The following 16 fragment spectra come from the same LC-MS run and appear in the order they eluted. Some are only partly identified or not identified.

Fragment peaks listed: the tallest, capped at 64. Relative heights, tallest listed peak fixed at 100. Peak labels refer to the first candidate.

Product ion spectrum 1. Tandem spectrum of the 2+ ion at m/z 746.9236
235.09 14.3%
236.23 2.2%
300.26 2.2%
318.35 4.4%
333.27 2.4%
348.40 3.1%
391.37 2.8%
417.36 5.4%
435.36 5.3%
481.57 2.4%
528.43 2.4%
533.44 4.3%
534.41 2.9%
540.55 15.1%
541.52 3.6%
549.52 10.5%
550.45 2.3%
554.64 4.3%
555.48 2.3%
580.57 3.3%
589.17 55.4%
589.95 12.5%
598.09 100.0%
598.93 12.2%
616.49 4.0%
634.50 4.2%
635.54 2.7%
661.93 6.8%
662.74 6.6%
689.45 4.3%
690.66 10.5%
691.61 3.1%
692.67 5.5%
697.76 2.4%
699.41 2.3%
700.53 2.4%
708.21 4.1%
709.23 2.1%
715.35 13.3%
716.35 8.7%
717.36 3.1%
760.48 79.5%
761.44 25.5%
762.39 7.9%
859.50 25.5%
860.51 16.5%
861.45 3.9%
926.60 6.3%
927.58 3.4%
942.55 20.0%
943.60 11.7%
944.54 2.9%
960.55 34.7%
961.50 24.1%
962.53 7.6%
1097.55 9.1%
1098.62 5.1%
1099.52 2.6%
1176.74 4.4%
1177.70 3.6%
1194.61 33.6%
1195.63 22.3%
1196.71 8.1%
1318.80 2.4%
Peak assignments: y3 +TGR at 333.27, y7 at 760.48, y8 +V at 859.50, y9 +T at 960.55, y10 +H at 1097.55, y10++ at 549.52, y11 +P at 1194.61, y11++ at 598.09, y12++ +K at 661.93, y13++ +G at 690.66, b5 at 533.44, b6 +T at 634.50, b13 at 1318.80, y9-H2O at 942.55, y10-H2O++ at 540.55, y11-H2O at 1176.74, b6-H2O at 616.49, b7-H2O at 715.35, y7 isotope at 761.44, y8 isotope at 860.51, y9-H2O isotope at 943.60, y9 isotope at 961.50, y10 isotope at 1098.62, y11 isotope at 1195.63
Match: IGKPHTVPCKVTGR (strong)
Protein match: Small ribosomal subunit protein uS5 (RPS2, P15880) | Protein positions: 174-187

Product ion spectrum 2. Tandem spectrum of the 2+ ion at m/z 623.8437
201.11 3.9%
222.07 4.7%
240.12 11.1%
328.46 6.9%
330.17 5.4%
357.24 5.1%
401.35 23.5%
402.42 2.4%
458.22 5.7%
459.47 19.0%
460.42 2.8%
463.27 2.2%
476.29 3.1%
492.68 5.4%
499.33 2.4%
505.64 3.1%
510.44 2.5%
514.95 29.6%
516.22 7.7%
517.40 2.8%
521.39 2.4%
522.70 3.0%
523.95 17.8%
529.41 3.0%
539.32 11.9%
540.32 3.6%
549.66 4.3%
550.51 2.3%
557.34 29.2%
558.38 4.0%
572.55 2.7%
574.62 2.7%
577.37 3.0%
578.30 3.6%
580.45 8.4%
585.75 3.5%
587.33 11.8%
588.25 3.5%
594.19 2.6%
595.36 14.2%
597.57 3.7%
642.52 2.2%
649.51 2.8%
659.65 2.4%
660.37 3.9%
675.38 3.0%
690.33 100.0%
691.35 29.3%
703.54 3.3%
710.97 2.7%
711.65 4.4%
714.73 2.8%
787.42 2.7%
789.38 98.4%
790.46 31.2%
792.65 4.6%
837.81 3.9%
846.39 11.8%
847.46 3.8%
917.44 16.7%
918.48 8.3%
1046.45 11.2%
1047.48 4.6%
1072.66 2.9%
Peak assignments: y3 +LIR at 401.35, y4 +D at 516.22, y5 +A at 587.33, y6 +C at 690.33, y7 +V at 789.38, y8 +K at 917.44, y8++ at 459.47, y9 +E at 1046.45, y9++ at 523.95, y10++ +L at 580.45, b2 +SL at 201.11, b3 +E at 330.17, b4 +K at 458.22, b5 +V at 557.34, b6 +C at 660.37, b8 +AD at 846.39, b10 +LI at 1072.66, y4-NH3 at 499.33, y9-H2O++ at 514.95, b5-H2O at 539.32, y3 isotope at 402.42, y4 isotope at 517.40, b5 isotope at 558.38, y5 isotope at 588.25, y6 isotope at 691.35, y7 isotope at 790.46, b8 isotope at 847.46, y8 isotope at 918.48, y9 isotope at 1047.48
Match: SLEKVCADLIR (strong)
Protein match: Small ribosomal subunit protein uS10 (RPS20, P60866) | Protein positions: 31-41

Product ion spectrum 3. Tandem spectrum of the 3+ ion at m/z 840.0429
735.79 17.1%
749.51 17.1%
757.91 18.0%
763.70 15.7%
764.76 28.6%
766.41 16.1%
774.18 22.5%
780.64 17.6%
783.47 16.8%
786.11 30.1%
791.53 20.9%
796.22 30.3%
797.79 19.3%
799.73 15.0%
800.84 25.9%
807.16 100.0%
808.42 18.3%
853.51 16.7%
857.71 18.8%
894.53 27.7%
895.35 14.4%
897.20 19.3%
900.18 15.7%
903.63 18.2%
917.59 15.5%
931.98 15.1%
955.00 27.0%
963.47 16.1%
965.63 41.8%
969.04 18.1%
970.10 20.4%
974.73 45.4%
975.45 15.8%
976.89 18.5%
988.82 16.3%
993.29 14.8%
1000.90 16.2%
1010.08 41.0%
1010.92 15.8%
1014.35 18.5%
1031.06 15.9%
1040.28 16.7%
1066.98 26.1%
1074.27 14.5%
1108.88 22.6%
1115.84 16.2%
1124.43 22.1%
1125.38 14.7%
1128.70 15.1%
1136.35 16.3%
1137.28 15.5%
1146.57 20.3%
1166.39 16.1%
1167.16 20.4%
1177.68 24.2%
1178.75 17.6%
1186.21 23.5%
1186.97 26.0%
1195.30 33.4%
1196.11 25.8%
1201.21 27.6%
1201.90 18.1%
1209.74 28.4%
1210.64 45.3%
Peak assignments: none
Match: no reliable match

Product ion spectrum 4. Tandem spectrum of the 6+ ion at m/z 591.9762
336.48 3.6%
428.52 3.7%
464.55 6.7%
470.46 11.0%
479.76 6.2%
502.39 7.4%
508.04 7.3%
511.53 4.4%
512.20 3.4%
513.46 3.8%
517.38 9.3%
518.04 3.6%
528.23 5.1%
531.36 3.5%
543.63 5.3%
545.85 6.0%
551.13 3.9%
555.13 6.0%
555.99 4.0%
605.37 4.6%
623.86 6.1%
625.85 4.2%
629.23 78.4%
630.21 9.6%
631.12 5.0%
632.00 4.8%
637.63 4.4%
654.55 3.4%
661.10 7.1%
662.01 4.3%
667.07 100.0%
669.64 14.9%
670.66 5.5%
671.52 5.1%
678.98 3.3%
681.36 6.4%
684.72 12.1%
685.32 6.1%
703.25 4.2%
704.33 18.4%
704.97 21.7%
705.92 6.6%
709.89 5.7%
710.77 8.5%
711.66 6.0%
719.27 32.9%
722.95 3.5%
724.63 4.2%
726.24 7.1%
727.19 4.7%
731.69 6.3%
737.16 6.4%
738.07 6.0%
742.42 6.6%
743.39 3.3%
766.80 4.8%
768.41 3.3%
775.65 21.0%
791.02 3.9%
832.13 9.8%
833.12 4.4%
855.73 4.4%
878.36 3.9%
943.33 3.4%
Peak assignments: y7 at 742.42, y13++ at 704.97, y17+++ at 629.23, y18+++ +L at 667.07, b11++ at 669.64, b12++ +V at 719.27, b13++ +L at 775.65, b14++ +L at 832.13, b4-H2O at 470.46, y7 isotope at 743.39
Match: KFLVHNVKELEVLLMCNKSYCAEIAHNVSSK (strong)
Protein match: Large ribosomal subunit protein eL32 (RPL32, P62910) | Protein positions: 76-106

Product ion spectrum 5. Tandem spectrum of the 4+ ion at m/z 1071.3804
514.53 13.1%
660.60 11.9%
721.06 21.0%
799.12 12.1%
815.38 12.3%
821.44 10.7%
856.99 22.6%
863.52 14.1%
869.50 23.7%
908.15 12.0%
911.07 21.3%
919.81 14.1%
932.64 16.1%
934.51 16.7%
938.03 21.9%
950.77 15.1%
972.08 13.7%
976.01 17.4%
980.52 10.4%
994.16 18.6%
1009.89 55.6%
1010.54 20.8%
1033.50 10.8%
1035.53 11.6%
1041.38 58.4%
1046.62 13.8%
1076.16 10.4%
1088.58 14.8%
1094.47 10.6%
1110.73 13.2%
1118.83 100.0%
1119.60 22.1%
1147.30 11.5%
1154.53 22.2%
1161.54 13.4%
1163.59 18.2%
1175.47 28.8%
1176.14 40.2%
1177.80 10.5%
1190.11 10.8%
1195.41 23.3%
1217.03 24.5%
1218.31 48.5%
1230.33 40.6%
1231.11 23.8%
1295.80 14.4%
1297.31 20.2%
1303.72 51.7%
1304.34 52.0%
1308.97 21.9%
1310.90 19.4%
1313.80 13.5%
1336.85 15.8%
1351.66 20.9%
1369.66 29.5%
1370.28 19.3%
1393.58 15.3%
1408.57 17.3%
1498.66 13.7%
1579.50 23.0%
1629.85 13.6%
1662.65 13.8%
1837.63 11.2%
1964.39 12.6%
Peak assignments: none
Match: none found

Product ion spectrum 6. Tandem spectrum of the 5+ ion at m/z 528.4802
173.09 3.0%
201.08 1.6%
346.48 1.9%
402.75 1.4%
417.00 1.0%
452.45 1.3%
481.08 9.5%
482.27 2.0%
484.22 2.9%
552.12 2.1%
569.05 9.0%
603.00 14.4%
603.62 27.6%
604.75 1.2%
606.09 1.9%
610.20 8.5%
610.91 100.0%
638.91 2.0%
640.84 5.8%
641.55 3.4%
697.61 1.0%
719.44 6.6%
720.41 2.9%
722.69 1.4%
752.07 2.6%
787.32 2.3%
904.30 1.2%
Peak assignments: y9++ at 552.12, y13++ at 787.32, y14+++ +M at 569.05, y15+++ +C at 603.00, y16+++ +I at 640.84, y19+++ +YGI at 752.07, b7 at 719.44, a2 at 173.09, b7 isotope at 720.41
Match: SLGKYGIICMEDLIHEIYTVGKR (strong)
Protein match: Large ribosomal subunit protein uL30 (RPL7, P18124) | Protein positions: 178-200

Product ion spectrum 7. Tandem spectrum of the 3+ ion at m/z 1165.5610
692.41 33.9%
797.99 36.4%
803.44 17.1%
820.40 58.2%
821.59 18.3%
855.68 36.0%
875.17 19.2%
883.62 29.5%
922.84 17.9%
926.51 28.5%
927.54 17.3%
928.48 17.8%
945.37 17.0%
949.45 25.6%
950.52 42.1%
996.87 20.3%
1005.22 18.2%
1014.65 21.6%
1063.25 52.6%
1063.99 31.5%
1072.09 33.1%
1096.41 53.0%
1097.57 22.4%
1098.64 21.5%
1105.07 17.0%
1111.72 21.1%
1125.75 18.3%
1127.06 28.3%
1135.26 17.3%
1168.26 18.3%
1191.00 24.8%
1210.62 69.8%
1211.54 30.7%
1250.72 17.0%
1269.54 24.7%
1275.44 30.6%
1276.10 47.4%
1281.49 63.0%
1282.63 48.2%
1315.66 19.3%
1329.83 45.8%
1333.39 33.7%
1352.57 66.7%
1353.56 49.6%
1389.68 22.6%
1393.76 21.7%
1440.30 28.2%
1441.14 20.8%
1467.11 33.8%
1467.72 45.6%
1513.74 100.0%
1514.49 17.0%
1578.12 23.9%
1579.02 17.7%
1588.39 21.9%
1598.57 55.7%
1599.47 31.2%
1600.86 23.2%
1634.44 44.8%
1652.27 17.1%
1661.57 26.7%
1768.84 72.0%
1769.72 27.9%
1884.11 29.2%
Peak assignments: y5 at 692.41, y6 +Q at 820.40, y7 +E at 949.45, y8 +F at 1096.41, y9 +N at 1210.62, y10 +A at 1281.49, y11 +A at 1352.57, y12 +D at 1467.72, y13 +M at 1598.57, y15 +GI at 1768.84, y19++ at 1105.07, y22++ +CTH at 1275.44, y23++ +D at 1333.39, y24++ +L at 1389.68, y25++ +T at 1440.30, y26++ +F at 1513.74, y27++ +K at 1578.12, y28++ +L at 1634.44, b8 at 945.37, b18++ at 1014.65, b19++ +D at 1072.09, y6-NH3 at 803.44, b8-NH3 at 928.48, b11-NH3 at 1269.54, b22-H2O++ at 1191.00, b29-NH3++ or b29-H2O++ at 1652.27, y6 isotope at 821.59, y8 isotope at 1097.57, y9 isotope at 1211.54, y10 isotope at 1282.63, y11 isotope at 1353.56, y13 isotope at 1599.47, y15 isotope at 1769.72
Match: QVLKFTLDCTHPVEDGIMDAANFEQFLQER (strong)
Protein match: Large ribosomal subunit protein eL22 (RPL22, P35268) | Protein positions: 17-46

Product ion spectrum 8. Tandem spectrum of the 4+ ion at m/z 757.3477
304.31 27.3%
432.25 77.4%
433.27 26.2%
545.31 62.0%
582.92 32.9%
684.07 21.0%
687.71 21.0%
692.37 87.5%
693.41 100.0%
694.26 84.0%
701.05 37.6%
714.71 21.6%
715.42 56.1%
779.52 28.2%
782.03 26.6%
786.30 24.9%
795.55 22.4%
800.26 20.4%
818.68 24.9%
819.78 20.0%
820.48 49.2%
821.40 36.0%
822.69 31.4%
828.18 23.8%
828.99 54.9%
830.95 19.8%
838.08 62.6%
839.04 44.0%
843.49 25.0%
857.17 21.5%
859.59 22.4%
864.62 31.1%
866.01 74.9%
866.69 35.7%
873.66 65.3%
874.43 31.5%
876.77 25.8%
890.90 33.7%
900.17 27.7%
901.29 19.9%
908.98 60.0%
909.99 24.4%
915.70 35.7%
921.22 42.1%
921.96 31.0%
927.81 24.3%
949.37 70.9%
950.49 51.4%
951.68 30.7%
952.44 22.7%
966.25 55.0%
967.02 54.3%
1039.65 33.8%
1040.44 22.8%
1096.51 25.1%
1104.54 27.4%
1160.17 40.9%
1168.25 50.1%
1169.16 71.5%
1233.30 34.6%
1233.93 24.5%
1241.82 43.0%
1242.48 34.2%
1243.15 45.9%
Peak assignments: y2 +ER at 304.31, y3 +Q at 432.25, y4 +L at 545.31, y5 +F at 692.37, y6 +Q at 820.48, y7 +E at 949.37, y8 +F at 1096.51, b13++ at 714.71, b15++ +MD at 838.08, b16++ +A at 873.66, b17++ +A at 908.98, b18++ +N at 966.25, b19++ +F at 1039.65, b21++ +EQ at 1168.25, b22++ +F at 1241.82, b17-H2O++ at 900.17, b7-H2O or y13++ at 800.26, y3 isotope at 433.27, y7 isotope at 950.49
Match: FTLDCTHPVEDGIMDAANFEQFLQER (strong)
Protein match: Large ribosomal subunit protein eL22 (RPL22, P35268) | Protein positions: 21-46

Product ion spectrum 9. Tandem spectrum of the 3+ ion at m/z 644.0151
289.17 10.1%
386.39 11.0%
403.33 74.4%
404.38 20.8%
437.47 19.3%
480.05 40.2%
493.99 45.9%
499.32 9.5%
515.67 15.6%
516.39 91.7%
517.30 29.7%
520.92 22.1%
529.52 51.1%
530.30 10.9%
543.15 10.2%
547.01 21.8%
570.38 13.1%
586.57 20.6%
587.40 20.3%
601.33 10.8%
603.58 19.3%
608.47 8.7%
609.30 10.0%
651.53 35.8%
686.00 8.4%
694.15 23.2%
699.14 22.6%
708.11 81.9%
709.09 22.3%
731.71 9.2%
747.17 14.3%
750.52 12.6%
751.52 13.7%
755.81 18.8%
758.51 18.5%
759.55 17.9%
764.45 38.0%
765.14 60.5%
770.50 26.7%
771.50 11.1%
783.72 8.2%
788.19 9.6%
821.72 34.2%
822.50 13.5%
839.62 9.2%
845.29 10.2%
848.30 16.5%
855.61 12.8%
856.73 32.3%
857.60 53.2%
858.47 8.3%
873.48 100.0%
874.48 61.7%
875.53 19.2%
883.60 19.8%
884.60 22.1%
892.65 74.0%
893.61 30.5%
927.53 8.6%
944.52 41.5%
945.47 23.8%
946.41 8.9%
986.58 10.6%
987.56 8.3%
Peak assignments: y3 +AAK at 289.17, y4 +N at 403.33, y5 +I at 516.39, y7 +EL at 758.51, y9 +AD at 944.52, y15++ at 788.19, b5 at 570.38, b7 +AE at 770.50, b9 +CL at 986.58, b9++ at 493.99, b12++ +ADE at 651.53, b13++ +L at 708.11, b14++ +I at 764.45, b15++ +N at 821.72, b17++ +AA at 892.65, y5-NH3 at 499.32, y9-NH3 at 927.53, b8++ or y8++ at 437.47, y10++ or b10++ at 529.52, y8 or b8 at 873.48, y4 isotope at 404.38, y5 isotope at 517.30, b7 isotope at 771.50, y9 isotope at 945.47, b9 isotope at 987.56
Match: NIKTIAECLADELINAAK (strong)
Protein match: Small ribosomal subunit protein uS7 (RPS5, P46782) | Protein positions: 165-182

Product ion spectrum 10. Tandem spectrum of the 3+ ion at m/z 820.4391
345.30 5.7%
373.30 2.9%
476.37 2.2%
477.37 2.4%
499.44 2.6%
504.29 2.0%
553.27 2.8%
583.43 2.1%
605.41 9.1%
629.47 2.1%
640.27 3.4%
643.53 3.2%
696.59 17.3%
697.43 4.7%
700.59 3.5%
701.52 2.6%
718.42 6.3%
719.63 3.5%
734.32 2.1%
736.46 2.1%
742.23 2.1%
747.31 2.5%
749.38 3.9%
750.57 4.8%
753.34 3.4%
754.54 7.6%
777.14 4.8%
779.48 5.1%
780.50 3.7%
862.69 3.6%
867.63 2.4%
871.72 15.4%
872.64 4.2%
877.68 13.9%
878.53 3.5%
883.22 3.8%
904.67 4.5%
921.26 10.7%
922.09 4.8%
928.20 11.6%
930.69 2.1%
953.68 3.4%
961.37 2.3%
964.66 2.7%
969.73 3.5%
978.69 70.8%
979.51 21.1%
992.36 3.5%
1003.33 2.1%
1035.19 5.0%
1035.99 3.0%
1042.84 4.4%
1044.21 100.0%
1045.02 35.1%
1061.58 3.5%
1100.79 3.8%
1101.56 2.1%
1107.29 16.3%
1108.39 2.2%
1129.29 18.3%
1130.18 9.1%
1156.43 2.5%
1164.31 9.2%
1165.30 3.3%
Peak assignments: y4 at 477.37, y5 +K at 605.41, y6 +I at 718.42, y9 +TEL at 1061.58, b11++ at 643.53, b13++ +IT at 750.57, b15++ +EL at 871.72, b16++ +I at 928.20, b18++ +KT at 1042.84, b19++ +E at 1107.29, b20++ +N at 1164.31
Match: MSLENDKILQIITELIKTENN (very strong)
Precursor error: -1.4 ppm | Cleavages seen: 9 of 20 | Protein match: ATP-dependent RNA helicase DHX29 (DHX29, Q7Z478) | Protein positions: 1349-1369 | Residues the ladder does not order: M1-I11, E14-L15

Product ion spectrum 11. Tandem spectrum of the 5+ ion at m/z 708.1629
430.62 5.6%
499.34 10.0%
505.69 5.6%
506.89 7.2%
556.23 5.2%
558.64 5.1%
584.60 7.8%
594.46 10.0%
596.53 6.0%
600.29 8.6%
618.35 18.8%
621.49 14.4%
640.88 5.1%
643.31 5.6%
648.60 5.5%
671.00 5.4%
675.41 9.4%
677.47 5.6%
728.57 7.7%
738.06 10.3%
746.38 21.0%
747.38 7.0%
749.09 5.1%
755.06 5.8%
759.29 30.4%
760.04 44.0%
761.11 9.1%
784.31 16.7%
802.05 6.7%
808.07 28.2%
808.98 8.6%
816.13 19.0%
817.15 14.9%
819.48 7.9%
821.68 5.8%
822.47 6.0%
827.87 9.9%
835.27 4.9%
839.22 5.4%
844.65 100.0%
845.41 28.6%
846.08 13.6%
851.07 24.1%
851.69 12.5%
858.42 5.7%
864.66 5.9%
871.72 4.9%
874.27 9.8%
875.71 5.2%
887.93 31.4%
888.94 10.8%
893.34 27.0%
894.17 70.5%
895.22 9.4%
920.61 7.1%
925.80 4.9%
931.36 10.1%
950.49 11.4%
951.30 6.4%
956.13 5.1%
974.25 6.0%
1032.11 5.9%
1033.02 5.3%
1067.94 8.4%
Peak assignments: y11++ at 621.49, y13++ +FE at 759.29, y14++ +L at 816.13, y15++ +G at 844.65, y16++ +V at 894.17, y17++ +L at 950.49, y18++ +Y at 1032.11, y19++ +A at 1067.94, y21+++ +SE at 784.31, y22+++ +A at 808.07, y23+++ +E at 851.07, y25+++ +LQ at 931.36, b6 at 618.35, b7 +G at 675.41, b8 +A at 746.38, b16++ at 819.48, b6-H2O at 600.29, b8 isotope at 747.38
Match: FQSAAIGALQEASEAYLVGLFEDTNLCAIHAKR (strong)
Protein match: Histone H3.3 (H3-3A, P84243) | Protein positions: 85-117

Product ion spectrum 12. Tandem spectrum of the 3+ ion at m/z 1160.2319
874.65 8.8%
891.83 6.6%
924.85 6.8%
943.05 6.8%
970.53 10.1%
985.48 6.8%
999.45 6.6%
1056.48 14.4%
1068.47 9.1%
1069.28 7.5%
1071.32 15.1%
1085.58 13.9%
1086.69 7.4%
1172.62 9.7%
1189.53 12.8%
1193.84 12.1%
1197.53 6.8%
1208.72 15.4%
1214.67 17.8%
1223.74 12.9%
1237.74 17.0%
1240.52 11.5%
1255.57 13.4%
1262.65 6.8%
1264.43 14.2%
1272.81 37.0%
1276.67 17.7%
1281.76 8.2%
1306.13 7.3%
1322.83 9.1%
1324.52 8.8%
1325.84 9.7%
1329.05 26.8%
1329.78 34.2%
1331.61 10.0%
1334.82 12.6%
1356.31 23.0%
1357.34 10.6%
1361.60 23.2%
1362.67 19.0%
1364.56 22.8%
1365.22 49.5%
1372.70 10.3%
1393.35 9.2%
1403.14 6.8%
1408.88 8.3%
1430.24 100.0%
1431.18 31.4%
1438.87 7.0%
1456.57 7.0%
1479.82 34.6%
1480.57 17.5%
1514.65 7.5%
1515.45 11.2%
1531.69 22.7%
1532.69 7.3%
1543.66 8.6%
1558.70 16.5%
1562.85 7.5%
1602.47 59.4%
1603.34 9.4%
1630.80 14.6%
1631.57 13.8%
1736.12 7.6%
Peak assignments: none
Match: unidentified

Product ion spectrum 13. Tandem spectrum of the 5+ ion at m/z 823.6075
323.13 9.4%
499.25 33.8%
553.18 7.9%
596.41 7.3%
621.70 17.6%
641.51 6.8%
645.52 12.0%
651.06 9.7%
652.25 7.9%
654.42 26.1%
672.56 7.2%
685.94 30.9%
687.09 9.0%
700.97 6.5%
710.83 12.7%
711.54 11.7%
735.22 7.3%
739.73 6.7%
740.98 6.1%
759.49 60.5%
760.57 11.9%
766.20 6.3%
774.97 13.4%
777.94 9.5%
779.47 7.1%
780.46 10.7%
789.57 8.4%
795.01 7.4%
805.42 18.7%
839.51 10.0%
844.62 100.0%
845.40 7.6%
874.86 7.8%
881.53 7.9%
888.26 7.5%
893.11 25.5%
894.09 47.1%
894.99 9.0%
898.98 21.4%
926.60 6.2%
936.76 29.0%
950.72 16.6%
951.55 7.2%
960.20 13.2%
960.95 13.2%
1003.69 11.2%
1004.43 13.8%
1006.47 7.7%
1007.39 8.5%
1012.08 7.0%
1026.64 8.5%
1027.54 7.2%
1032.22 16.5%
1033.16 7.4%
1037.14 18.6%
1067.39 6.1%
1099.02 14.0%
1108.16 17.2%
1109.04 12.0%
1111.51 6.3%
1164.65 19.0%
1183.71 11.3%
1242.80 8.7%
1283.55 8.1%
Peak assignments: y12++ at 685.94, y13++ +F at 759.49, y15++ +GL at 844.62, y16++ +V at 894.09, y17++ +L at 950.72, y18++ +Y at 1032.22, y21++ +CEA at 1183.71, y21+++ at 789.57, y23++ +EA at 1283.55, y24+++ +Q at 898.98, y25+++ +L at 936.76, y26+++ +A at 960.20, y28+++ +VM at 1037.14, b9 at 1006.47, b12++ +VMA at 654.42, b13++ +L at 710.83, b14++ +Q at 774.97, b15++ +E at 839.51, b16++ +A at 874.86, b17++ +C at 926.60, b19++ +EA at 1026.64, b20++ +Y at 1108.16, b21++ +L at 1164.65, b23++ +VG at 1242.80, y7-H2O at 780.46, b20-H2O++ at 1099.02
Match: TDLRFQSSAVMALQEACEAYLVGLFEDTNLCAIHAKR (strong)
Protein match: Histone H3.1 (H3C1, P68431) | Protein positions: 81-117

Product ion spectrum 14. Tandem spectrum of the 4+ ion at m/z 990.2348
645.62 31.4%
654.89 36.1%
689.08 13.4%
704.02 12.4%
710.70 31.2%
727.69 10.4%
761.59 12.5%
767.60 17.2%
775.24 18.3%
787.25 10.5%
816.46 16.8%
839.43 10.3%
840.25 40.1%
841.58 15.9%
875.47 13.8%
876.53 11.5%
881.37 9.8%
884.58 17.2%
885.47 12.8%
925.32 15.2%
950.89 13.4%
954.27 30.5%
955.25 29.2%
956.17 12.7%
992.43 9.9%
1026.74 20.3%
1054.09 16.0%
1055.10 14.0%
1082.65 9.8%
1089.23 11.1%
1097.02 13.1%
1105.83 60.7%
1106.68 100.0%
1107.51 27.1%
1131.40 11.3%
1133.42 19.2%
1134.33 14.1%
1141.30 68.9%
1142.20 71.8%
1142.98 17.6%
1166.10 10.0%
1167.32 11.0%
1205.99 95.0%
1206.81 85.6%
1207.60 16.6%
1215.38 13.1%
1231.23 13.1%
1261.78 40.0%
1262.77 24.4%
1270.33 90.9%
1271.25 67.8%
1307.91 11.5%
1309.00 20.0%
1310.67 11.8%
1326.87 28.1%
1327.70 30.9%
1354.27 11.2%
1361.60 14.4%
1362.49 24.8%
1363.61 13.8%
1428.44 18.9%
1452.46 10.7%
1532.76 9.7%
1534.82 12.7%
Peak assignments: y12 at 1361.60, y17++ at 954.27, y19++ +EA at 1054.09, y20++ +C at 1105.83, y21++ +A at 1141.30, y22++ +E at 1205.99, b14++ at 775.24, b15++ +E at 839.43, b19++ at 1026.74
Match: TDLRFQSSAVMALQEACEAYLVGLFEDTNLCAIHAK (strong)
Protein match: Histone H3.1 (H3C1, P68431) | Protein positions: 81-116

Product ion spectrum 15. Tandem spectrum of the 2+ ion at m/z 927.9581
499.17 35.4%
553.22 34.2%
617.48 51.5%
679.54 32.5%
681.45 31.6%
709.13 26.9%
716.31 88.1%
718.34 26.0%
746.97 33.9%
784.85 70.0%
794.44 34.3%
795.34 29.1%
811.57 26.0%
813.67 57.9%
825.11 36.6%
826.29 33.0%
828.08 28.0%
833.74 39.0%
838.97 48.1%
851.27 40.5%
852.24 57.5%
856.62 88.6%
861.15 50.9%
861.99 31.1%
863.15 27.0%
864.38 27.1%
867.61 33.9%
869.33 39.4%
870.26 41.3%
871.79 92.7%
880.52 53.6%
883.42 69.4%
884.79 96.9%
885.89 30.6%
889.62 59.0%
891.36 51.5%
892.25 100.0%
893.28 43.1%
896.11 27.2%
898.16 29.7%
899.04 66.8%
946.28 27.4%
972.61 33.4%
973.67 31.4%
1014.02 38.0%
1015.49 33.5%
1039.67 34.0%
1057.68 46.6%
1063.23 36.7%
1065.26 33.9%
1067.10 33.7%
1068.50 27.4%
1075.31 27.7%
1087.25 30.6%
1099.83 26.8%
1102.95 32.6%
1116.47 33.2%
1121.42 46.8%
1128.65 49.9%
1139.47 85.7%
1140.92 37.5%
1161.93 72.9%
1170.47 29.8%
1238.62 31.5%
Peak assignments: none
Match: no reliable match

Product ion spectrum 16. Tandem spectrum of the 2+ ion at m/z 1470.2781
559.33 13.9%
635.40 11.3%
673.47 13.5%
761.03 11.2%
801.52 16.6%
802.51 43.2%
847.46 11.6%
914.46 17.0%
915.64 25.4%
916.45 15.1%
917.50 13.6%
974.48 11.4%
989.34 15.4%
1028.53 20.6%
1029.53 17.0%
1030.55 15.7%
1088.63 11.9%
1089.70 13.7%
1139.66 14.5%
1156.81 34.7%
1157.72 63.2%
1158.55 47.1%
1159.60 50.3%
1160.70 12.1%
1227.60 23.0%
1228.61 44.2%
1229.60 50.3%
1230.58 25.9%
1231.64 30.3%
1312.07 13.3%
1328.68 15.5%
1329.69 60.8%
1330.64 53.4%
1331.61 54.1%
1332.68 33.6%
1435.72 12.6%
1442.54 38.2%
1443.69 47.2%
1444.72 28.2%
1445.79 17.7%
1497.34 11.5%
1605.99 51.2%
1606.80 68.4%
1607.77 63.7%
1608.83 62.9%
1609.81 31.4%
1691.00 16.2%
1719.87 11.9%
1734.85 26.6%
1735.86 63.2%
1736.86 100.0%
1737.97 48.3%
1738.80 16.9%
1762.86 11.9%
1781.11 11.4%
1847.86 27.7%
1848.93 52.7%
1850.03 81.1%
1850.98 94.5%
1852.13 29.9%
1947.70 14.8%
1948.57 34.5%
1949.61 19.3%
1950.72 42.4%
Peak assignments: none
Match: unidentified

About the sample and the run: Sample source (organism): Homo sapiens. Sample details: material: cancer cells. Proteolysis: trypsin. The mass spectrometer used was LTQ Orbitrap Velos, with CID as the fragmentation method. The fragment scans are low resolution (about ±0.5 m/z).